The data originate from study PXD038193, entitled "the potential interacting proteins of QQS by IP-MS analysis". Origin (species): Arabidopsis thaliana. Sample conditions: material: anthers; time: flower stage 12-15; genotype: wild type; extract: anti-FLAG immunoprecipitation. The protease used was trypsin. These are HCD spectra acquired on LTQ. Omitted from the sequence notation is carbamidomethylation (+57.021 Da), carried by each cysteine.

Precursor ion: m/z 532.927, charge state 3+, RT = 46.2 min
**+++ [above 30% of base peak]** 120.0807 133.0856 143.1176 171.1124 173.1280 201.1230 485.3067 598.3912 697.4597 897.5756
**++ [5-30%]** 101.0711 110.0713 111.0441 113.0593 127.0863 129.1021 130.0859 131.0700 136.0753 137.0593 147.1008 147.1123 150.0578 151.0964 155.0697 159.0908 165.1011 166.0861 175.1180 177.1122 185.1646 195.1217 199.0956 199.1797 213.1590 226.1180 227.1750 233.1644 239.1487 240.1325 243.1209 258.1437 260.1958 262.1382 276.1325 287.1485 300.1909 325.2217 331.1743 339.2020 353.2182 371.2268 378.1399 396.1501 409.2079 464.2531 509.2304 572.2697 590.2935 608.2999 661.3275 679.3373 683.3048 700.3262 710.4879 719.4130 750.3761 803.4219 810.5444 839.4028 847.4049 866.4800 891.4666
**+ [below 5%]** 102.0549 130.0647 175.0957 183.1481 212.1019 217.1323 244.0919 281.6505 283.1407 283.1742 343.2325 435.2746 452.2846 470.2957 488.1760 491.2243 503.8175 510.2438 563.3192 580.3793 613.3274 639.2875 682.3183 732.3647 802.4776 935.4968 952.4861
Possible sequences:
1. EEHLVAAFQYFDK (firm)
Molecular formula: C75H105N17O22
Calculated mass: 1595.7620 Da
Intensity explained: 24%
Observed mass: 1595.759 Da
Stretches of unproven order: E1-H3
Annotated peaks: 120.0807 is imm F; 136.0753 is imm Y; 572.2697 is y4; 147.1123 is y1; 129.1021 is y1-H2O; 262.1382 is y2; 683.3048 is y5-NH3; 101.0711 is imm Q; 750.3761 is b7; 396.1501 is b3; 409.2079 is y3; 679.3373 is b6; 130.0859 is y1-NH3; 509.2304 is b4; 700.3262 is y5; 608.2999 is b5; 590.2935 is b5-H2O; 847.4049 is y6; 110.0713 is imm H; 661.3275 is b6-H2O; 378.1399 is b3-H2O; 491.2243 is b4-H2O; 102.0549 is a1; 732.3647 is b7-H2O; 682.3183 is y5-H2O